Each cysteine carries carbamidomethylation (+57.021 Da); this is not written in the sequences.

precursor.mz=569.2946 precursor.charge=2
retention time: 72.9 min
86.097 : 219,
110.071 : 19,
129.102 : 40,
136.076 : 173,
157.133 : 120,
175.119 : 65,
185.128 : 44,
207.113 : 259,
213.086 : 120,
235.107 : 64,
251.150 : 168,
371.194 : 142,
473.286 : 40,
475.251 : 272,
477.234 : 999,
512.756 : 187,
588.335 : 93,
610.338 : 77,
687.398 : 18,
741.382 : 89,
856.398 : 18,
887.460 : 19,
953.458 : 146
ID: LAPDMHNLAR, probability 99%
PTMs: none | Theoretical neutral mass: 1136.5761 Da | Matched intensity: 67% | Protein's organism: Pseudomonas putida | Measured neutral mass: 1136.575 Da | Order not shown by the fragments: N7-A9
Interpreted peaks:
ion	m/z
imm L/I	86.097
imm H	110.071
a2	157.133
y1	175.119
b2	185.128
internal-PD	213.086
y6²⁺	371.194
y4	473.286
y8²⁺	477.234
y9²⁺	512.756
y5	610.338
y6	741.382
y7	856.398
y8	953.458

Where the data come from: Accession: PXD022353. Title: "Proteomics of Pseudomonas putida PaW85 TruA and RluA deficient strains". Sample source (organism): Pseudomonas putida KT2440. Protease for the digest: trypsin. Run on LTQ Orbitrap XL.